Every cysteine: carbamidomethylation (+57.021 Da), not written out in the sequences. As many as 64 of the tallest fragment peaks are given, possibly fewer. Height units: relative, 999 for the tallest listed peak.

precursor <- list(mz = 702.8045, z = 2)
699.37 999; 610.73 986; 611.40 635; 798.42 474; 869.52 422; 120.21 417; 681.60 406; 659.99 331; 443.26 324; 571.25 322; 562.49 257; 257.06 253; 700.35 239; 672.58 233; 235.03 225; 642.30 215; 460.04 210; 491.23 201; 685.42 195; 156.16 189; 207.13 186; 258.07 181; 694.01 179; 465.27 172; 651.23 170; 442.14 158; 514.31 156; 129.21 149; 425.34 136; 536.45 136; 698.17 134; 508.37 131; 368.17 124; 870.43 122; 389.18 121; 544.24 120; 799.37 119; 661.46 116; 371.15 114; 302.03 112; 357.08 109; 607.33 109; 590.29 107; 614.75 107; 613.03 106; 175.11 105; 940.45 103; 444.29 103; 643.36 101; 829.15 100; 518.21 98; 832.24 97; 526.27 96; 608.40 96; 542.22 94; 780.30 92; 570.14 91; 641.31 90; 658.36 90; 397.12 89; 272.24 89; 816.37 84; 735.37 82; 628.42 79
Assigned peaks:
* 156.16 = y1
* 207.13 = a2
* 235.03 = b2
* 257.06 = y2
* 368.17 = y3-H2O
* 443.26 = y4
* 444.29 = y4 isotope
* 465.27 = b4
* 514.31 = y5
* 518.21 = b5-H2O
* 571.25 = y6
* 607.33 = b6
* 642.30 = y7
* 643.36 = y7 isotope
* 694.01 = parent-H2O++
* 699.37 = y8
* 700.35 = y8 isotope
* 798.42 = y9
* 799.37 = y9 isotope
* 816.37 = b9-H2O
* 869.52 = y10
* 870.43 = y10 isotope
* 940.45 = y11
Rank 1: FSDDAAVGAGAGETH
Match confidence: 99%
Competing matches: n/a
Theoretical neutral mass: 1403.5953 Da
Precursor mass error: -0.6 ppm
Bond coverage: 11 of 14
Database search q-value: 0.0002

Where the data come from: The biological material was derived from Methylorubrum extorquens PA1. Recorded for this sample: strain: PA1; material: bacterial cells. Digest: trypsin. The instrument in this experiment was Orbitrap Fusion; ions were fragmented by HCD. MS2 resolution: low (0.5 m/z tolerance).